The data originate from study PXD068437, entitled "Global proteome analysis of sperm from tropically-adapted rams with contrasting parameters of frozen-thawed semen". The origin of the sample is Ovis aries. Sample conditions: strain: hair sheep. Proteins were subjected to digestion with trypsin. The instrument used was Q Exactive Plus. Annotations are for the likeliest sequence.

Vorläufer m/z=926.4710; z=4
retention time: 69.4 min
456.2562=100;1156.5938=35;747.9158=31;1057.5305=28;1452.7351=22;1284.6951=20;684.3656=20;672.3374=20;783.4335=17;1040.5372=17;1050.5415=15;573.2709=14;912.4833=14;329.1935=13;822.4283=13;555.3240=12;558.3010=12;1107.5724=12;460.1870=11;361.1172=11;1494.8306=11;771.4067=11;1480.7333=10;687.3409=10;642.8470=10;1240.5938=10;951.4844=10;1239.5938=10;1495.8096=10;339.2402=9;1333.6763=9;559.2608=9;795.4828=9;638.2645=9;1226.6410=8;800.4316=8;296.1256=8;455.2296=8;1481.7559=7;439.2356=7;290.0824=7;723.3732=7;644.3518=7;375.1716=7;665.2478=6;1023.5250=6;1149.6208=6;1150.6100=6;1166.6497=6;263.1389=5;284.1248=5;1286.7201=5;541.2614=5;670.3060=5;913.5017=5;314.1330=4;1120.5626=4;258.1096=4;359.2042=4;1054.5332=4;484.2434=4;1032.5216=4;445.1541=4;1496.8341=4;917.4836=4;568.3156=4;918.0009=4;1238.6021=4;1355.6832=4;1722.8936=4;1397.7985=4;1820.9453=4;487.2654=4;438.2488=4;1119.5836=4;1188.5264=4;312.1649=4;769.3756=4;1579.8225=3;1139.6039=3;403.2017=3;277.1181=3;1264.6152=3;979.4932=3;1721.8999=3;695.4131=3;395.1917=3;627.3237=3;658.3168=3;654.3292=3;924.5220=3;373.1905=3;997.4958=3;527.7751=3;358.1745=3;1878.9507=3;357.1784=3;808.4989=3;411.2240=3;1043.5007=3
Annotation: GPE internal at 284.1248; PES-H2O internal at 296.1256; PES internal at 314.1330; VQE internal at 357.1784; y(3) at 359.2042; C[Carbamidomethyl]EA internal at 361.1172; b(3) at 373.1905; y(4)-H2O at 438.2488; y(4)-NH3 at 439.2356; y(4) at 456.2562; VC[Carbamidomethyl]EA internal at 460.1870; PEEK internal at 484.2434; PESVQ internal at 541.2614; y(5) at 555.3240; b(5) at 573.2709; b(6)-H2O at 654.3292; PESVQE internal at 670.3060; b(6) at 672.3374; y(6) at 684.3656; b(7) at 771.4067; y(7) at 783.4335; y(8) at 912.4833; b(9)-H2O at 979.4932; b(9) at 997.4958; y(9) at 1040.5372; y(10) at 1139.6039; y(11) at 1226.6410; b(12)-H2O at 1333.6763; y(12) at 1355.6832; y(13) at 1452.7351; b(17) at 1820.9453
Likeliest peptide: LVC[Carbamidomethyl]EAVVPEEKPAAVEVGPEFPESVQEVEVPPSR, 0.99
Modified residues: carbamidomethylation on C3
Error: +1.4 ppm
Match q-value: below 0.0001
Protein: TAFII28-like protein domain-containing protein (JEQ12_007955, A0A836CTE0)
Precursor neutral mass: 3701.855 Da
Order taken from the database: L1-C3, E4-A5, P8-E9, E10-V17, G18-F21, P32-R34